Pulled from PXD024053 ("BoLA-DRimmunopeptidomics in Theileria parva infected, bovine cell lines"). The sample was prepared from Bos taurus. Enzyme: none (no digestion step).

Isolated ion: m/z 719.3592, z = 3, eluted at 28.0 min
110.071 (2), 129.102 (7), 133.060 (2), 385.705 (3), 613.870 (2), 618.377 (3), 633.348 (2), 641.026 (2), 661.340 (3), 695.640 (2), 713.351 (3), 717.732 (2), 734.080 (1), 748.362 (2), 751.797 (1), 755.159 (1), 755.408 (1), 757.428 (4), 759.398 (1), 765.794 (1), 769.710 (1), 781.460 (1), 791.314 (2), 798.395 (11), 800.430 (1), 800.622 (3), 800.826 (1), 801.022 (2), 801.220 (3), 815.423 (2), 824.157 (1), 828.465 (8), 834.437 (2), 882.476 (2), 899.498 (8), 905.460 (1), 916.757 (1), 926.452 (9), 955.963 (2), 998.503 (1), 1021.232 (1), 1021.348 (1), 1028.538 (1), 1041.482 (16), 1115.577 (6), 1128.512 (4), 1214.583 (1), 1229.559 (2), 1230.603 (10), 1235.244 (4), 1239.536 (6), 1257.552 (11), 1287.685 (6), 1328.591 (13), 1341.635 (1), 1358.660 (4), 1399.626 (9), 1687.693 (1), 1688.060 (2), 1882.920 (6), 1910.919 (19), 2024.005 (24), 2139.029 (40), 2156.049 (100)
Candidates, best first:
1. VRQNYHQDSEAAINRQIN	99%
Elemental formula: C89H142N32O31
Calculated mass: 2155.0519 Da
Precursor error: +1.8 ppm
Share of listed intensity explained: 73%
Bond coverage: 10 of 17
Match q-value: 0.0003
Neutral mass: 2155.056 Da
Order not fixed by the main ion series: V1-Y5, I13-Q16
Ion assignments:
immonium H: 110.07
y1: 133.06
a5: 633.35
b5: 661.34
precursor-H2O+++: 713.35
y13++: 748.36
y6: 757.43
b6: 798.40
y7: 828.47
y8-NH3: 882.48
y8: 899.50
b7: 926.45
b16++: 955.96
y9: 1028.54
b8: 1041.48
y10: 1115.58
b9: 1128.51
a10: 1229.56
y11: 1230.60
b10-H2O: 1239.54
b10: 1257.55
b11: 1328.59
y12-NH3: 1341.64
y12: 1358.66
b12: 1399.63
a16: 1882.92
b16: 1910.92
b17: 2024.01
precursor: 2156.05